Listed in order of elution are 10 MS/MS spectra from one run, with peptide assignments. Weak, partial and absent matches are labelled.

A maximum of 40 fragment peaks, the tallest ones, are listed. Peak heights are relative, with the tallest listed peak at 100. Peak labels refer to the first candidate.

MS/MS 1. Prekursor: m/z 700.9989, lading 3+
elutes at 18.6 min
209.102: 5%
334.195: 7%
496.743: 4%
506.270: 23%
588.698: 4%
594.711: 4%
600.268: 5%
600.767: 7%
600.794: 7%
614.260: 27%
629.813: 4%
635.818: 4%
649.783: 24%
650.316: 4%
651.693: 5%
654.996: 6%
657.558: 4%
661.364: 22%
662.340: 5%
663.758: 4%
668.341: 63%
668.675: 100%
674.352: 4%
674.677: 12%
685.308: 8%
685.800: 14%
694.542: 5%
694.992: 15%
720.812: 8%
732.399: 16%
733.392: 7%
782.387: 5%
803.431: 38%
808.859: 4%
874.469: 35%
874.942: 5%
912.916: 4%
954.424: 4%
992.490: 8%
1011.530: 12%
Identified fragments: 661.364 = y7 | 732.399 = y8 +A | 803.431 = y9 +A | 874.469 = y10 +A | 1011.530 = y11 +H | 506.270 = y11²⁺ | 782.387 = y16²⁺ | 614.260 = b10²⁺ | 649.783 = b11²⁺ +A | 685.308 = b12²⁺ +A | 720.812 = b13²⁺ +A | 629.813 = y13-H2O²⁺ | 992.490 = b9-H3PO4 | 496.743 = b9-H3PO4²⁺ | 600.794 = b11-H3PO4²⁺ | 668.341 = precursor-H3PO4³⁺ | 694.992 = precursor-H2O³⁺ | 209.102 = int(HA) | 668.675 = precursor-H3PO4³⁺ isotope
Peptide call: RTS[+79.9663]LGTEQHHAAAAASVASR
Chance of being right: 55%
Alternatives: RT[+79.9663]SLGTEQHHAAAAASVASR [30%]; RTSLGT[+79.9663]EQHHAAAAASVASR [5%]

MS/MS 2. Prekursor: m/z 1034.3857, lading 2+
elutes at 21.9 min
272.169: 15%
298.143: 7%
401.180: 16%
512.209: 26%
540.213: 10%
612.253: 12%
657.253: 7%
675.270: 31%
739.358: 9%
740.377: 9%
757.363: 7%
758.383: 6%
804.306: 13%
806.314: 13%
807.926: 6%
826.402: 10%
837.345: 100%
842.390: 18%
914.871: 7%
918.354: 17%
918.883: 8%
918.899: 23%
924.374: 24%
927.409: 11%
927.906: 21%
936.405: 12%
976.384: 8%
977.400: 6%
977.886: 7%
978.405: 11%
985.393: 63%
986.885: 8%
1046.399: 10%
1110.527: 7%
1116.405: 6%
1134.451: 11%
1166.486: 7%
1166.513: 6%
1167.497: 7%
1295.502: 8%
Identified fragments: 272.169 = y2 +PR | 540.213 = y4 +TS[+79.9663] | 837.345 = y7 +PEA | 924.374 = y8 +S | 1166.486 = y10 +NQ | 1295.502 = y11 +E | 739.358 = y7-H3PO4 | 826.402 = y8-H3PO4 | 512.209 = b6-H3PO4 | 675.270 = b7-H3PO4 | 804.306 = b8-H3PO4 | 918.354 = b9-H3PO4 | 1046.399 = b10-H3PO4 | 985.393 = precursor-H3PO4²⁺ | 1167.497 = y10 isotope
Peptide call: AAS[+79.9663]DGQYENQSPEATS[+79.9663]PR
Chance of being right: 85%
Alternatives: other [15%]
Mods: phosphorylation on S3 and phosphorylation on S16; Calculated monoisotopic mass: 2066.7620 Da

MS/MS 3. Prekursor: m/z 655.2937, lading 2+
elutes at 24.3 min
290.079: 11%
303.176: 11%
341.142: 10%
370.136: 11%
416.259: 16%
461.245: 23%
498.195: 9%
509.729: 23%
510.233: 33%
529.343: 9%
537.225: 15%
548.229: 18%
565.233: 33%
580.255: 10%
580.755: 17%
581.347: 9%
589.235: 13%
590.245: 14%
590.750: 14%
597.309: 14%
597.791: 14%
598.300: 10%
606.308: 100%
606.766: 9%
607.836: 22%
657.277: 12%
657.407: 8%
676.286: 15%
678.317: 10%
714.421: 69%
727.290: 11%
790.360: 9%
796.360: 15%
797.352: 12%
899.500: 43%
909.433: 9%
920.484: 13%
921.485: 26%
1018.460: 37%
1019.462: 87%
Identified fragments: 303.176 = y2 +QR | 416.259 = y3 +L | 529.343 = y4 +I | 657.407 = y5 +Q | 714.421 = y6 +G | 899.500 = y8 +GQ | 370.136 = b5-H3PO4 | 498.195 = b6-H3PO4 | 796.360 = b9-H3PO4 | 909.433 = b10-H3PO4 | 606.308 = precursor-H3PO4²⁺
Peptide call: GS[+79.9663]GEGQGQILQR
Chance of being right: 99%
Alternatives: nothing close
Mods: phosphorylation on S2; Calculated monoisotopic mass: 1308.5823 Da

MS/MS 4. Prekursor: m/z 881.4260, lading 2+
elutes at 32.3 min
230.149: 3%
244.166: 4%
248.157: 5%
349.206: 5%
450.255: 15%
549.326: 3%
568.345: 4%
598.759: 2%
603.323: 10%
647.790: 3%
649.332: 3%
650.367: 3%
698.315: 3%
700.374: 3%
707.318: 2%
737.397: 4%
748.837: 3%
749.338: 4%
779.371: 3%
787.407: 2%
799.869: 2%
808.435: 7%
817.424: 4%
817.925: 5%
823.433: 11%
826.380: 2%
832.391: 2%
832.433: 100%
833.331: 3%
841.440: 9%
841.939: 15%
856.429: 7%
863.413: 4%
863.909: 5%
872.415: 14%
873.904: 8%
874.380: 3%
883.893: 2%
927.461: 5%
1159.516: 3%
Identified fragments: 248.157 = y2 +TK | 349.206 = y3 +T | 450.255 = y4 +T | 549.326 = y5 +V | 650.367 = y6 +T | 737.397 = y7 +S | 808.435 = y8 +A | 1159.516 = y11 +PSS[+79.9663] | 779.371 = y14²⁺ +LER | 603.323 = b5 | 700.374 = b6 +P | 787.407 = b7 +S | 707.318 = b13²⁺ | 230.149 = y2-H2O | 856.429 = b8-H3PO4 | 927.461 = b9-H3PO4 | 647.790 = b12-H2O²⁺ | 698.315 = b13-H2O²⁺ | 748.837 = b14-H2O²⁺ | 749.338 = b14-NH3²⁺ | 832.433 = precursor-H3PO4²⁺ | 872.415 = precursor-H2O²⁺
Peptide call: GFLERPSS[+79.9663]ASTVTTTK
Chance of being right: 90%
Alternatives: GFLERPS[+79.9663]SASTVTTTK [5%]
Mods: phosphorylation on S8; Calculated monoisotopic mass: 1760.8346 Da

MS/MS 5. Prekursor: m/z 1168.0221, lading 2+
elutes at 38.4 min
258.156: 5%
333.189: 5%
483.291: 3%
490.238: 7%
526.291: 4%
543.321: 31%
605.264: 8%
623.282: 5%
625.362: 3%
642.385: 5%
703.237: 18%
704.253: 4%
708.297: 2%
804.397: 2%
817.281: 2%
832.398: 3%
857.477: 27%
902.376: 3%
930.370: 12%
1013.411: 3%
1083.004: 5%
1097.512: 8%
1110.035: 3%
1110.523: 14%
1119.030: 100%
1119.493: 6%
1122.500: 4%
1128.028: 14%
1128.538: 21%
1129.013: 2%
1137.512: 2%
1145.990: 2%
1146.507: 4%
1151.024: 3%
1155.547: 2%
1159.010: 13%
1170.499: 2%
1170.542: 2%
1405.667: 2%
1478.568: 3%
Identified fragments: 333.189 = y3 +ASR | 543.321 = y5 +PL | 642.385 = y6 +V | 857.477 = y8 +NT | 1405.667 = y13 | 258.156 = b2 +TR | 703.237 = b5 +S[+79.9663]YD | 817.281 = b6 +N | 930.370 = b7 +L | 1478.568 = b12 | 526.291 = y5-NH3 | 625.362 = y6-NH3 | 490.238 = b4-H3PO4 | 605.264 = b5-H3PO4 | 832.398 = b7-H3PO4 | 1013.411 = b8-H2O | 902.376 = a7 | 1119.030 = precursor-H3PO4²⁺ | 1159.010 = precursor-H2O²⁺
Peptide call: TRS[+79.9663]YDNLTTAC[+57.0215]DNTVPLASR
Chance of being right: 85%
Alternatives: other [15%]
Mods: phosphorylation on S3 and carbamidomethylation on C11; Calculated monoisotopic mass: 2334.0311 Da

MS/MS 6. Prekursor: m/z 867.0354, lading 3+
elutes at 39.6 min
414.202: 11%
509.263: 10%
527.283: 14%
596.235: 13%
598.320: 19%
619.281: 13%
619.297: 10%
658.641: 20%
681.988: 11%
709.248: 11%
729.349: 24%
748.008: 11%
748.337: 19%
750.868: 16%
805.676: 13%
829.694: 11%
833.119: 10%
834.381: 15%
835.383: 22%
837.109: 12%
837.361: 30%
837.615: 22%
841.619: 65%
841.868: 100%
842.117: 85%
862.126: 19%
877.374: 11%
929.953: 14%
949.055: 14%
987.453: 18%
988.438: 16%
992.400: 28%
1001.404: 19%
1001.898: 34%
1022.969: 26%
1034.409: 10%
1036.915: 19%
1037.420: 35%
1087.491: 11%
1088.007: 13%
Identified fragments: 729.349 = y7 | 1001.404 = y18²⁺ | 1036.915 = y19²⁺ +A | 805.676 = y22³⁺ +QTL | 414.202 = b4 | 527.283 = b5 +L | 598.320 = b6 +A | 992.400 = y18-H2O²⁺ | 509.263 = b5-H2O | 834.381 = precursor-H3PO4³⁺ | 1001.898 = y18²⁺ isotope | 1037.420 = y19²⁺ isotope
Peptide call: SPQTLAPVGEDAMKT[+79.9663]PS[+79.9663]PAAEDAR
Chance of being right: 60%
Alternatives: other [40%]

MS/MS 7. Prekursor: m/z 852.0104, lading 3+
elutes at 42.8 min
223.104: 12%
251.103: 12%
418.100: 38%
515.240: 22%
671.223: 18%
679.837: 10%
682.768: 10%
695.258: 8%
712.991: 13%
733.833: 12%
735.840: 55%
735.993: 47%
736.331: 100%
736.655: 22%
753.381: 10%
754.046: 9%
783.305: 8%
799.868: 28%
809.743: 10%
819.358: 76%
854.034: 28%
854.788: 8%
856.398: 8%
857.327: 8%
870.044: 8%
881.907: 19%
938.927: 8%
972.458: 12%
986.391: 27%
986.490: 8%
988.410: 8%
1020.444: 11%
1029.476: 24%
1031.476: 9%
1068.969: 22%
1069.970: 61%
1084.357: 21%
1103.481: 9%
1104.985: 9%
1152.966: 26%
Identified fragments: 972.458 = y8 | 1029.476 = y9 +G | 515.240 = y9²⁺ | 735.840 = y13²⁺ | 799.868 = y14²⁺ +Q | 938.927 = y16²⁺ +DY | 1020.444 = y17²⁺ +Y | 1068.969 = y18²⁺ +P | 251.103 = b2 +SY | 418.100 = b3 +S[+79.9663] | 1084.357 = b8 | 1103.481 = y19-H3PO4²⁺ | 695.258 = b6-H3PO4 | 986.391 = b8-H3PO4 | 223.104 = a2 | 819.358 = precursor-H3PO4³⁺
Peptide call: SYS[+79.9663]PYDYQPC[+57.0215]LAGPNQDFHSK
Chance of being right: 85%
Alternatives: S[+79.9663]YSPYDYQPC[+57.0215]LAGPNQDFHSK [5%]
Mods: phosphorylation on S3 and carbamidomethylation on C10; Calculated monoisotopic mass: 2553.0308 Da

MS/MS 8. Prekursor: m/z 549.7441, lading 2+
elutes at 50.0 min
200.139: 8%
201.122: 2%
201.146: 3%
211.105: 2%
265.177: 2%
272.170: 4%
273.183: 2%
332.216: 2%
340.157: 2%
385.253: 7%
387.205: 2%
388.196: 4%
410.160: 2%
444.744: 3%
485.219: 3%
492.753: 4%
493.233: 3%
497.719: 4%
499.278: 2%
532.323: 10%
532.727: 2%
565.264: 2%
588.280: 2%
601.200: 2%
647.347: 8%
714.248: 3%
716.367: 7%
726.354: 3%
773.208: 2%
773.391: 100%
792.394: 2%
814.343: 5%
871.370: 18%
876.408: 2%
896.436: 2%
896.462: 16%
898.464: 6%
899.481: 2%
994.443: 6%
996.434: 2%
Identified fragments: 272.170 = y2 +PR | 385.253 = y3 +I | 532.323 = y4 +F | 647.347 = y5 +D | 814.343 = y6 +S[+79.9663] | 871.370 = y7 +G | 714.248 = b6 | 716.367 = y6-H3PO4 | 773.391 = y7-H3PO4 | 211.105 = b2-NH3 | 200.139 = a2
Peptide call: NIGS[+79.9663]DFIPR
Chance of being right: 99%
Alternatives: nothing close
Mods: phosphorylation on S4; Calculated monoisotopic mass: 1097.4907 Da

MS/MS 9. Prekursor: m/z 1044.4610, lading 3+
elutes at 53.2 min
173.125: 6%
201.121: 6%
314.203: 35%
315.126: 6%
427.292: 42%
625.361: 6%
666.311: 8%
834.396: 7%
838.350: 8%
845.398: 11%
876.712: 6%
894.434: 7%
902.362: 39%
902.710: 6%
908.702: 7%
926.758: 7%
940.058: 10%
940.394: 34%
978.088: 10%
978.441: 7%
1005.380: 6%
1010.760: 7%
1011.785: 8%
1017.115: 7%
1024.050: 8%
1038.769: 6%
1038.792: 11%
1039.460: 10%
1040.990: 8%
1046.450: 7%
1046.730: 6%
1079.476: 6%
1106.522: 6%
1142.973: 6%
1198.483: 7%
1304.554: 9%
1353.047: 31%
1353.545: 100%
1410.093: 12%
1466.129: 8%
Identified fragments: 666.311 = y12²⁺ | 845.398 = y15²⁺ +SDR | 1046.450 = y19²⁺ | 1353.047 = y24²⁺ | 940.058 = y25³⁺ +L | 1466.129 = y26²⁺ +I | 201.121 = b2 +SL | 314.203 = b3 +I | 427.292 = b4 +L | 940.394 = b17-H2O²⁺ | 173.125 = a2 | 1011.785 = precursor-H3PO4³⁺ | 1038.792 = precursor-NH3³⁺
Peptide call: SLILPDS[+79.9663]SFDGTESDRPEGAEYINPGER
Chance of being right: 30%
Alternatives: SLILPDSS[+79.9663]FDGTESDRPEGAEYINPGER [25%]; other [45%]

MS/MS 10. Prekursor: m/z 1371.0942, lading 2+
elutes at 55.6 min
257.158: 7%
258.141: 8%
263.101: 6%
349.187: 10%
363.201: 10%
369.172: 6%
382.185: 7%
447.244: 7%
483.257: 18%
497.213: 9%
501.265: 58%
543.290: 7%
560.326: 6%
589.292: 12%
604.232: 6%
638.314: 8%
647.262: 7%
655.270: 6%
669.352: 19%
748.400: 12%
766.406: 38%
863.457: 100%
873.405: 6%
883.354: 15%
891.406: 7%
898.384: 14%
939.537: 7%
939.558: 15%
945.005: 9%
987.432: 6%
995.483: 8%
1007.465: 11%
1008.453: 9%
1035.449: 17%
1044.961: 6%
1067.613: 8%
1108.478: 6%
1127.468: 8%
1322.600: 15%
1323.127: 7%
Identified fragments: 501.265 = y4 | 669.352 = y6 +PA | 766.406 = y7 +P | 863.457 = y8 +P | 263.101 = b2 +FD | 898.384 = b7 | 1035.449 = b8 +H | 257.158 = y2-H2O | 258.141 = y2-NH3 | 483.257 = y4-H2O | 748.400 = y7-H2O | 873.405 = y16-H3PO4²⁺ | 363.201 = int(PPPA) | 382.185 = int(PFH) | 497.213 = int(DPFH) | 589.292 = int(PPPAPE)
Peptide call: FDIYDPFHPTDEAYS[+79.9663]PPPAPEQK
Chance of being right: 70%
Alternatives: FDIYDPFHPT[+79.9663]DEAYSPPPAPEQK [20%]

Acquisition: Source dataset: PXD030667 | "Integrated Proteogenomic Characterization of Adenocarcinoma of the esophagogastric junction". Organism: Homo sapiens. Protein digestion was performed with trypsin. The instrument in this experiment was autoflex.